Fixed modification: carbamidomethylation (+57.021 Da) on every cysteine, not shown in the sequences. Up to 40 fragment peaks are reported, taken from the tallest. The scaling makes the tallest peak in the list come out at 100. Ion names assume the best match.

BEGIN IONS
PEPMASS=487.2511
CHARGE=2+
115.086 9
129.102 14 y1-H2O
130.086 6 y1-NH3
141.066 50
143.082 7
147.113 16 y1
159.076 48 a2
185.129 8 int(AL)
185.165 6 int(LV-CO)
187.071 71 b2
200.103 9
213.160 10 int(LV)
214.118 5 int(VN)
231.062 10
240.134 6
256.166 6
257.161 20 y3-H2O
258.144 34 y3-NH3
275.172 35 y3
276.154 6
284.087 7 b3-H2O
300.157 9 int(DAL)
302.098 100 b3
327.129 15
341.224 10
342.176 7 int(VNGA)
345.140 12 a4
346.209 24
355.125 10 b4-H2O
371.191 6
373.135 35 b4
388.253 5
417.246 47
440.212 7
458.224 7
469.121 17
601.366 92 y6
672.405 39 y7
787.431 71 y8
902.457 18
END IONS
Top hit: EGDALVNGAK 98%
Chemical formula: C40H68N12O16
Share of listed intensity explained: 72%
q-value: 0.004
Protein's organism: Homo sapiens
Order not shown by the fragments: E1-G2, L5-N7, G8-A9

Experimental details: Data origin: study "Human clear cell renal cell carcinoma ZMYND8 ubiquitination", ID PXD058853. Derived from Homo sapiens. Sample details: strain: HEK293T; material: cell lysate immunoprecipitate; genotype: overexpression of tagged ZMYND8, ubiquitin and SPOP. Digestion was done with trypsin. Mass spectrometer: LTQ Orbitrap Elite. These are deconvoluted peaks, so an ion of higher charge, the precursor included, can appear at its 1+ m/z.